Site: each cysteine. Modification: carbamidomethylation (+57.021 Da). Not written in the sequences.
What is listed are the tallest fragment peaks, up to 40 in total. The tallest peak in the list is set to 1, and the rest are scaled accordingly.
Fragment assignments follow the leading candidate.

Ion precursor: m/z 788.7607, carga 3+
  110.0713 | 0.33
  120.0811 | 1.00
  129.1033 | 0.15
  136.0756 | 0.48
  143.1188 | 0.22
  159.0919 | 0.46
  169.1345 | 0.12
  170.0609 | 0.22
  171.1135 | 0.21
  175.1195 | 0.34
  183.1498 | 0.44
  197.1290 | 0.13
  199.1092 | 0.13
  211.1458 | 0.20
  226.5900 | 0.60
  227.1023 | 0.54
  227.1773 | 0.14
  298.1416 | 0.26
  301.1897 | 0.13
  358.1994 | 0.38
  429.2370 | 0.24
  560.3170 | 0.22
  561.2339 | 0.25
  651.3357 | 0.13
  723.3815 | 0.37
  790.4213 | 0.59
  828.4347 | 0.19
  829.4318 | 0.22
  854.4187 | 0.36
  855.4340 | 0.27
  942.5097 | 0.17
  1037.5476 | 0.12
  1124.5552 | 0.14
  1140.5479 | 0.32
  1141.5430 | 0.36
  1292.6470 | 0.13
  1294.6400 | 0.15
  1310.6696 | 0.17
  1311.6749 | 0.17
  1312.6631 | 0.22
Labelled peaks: y1 (175.1195); y5 (560.3170); y6 (723.3815); y7 (854.4187); y10 (1140.5479); y12 (1310.6696); b2 (211.1458); b9 (828.4347); y12-H2O (1292.6470); a2 (183.1498); Imm-Y (136.0756); y10 M+1 (1141.5430); y12 M+1 (1311.6749)
Suggested sequence: PISATMVGALLGLGTQMYSNALR (weak, 45%) or PLSATMVGALLGLGTQMYSNALR (weak, 45%)
The I/L forms fit the peaks equally well.

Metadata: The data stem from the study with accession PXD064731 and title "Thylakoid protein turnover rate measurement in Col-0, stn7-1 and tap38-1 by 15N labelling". Species: Arabidopsis thaliana. Recorded for this sample: strain: Col-0; genotype: wild type; treatment: 15N metabolic labelling. Digestion: trypsin. Instrument and fragmentation method: Orbitrap Exploris 240, HCD.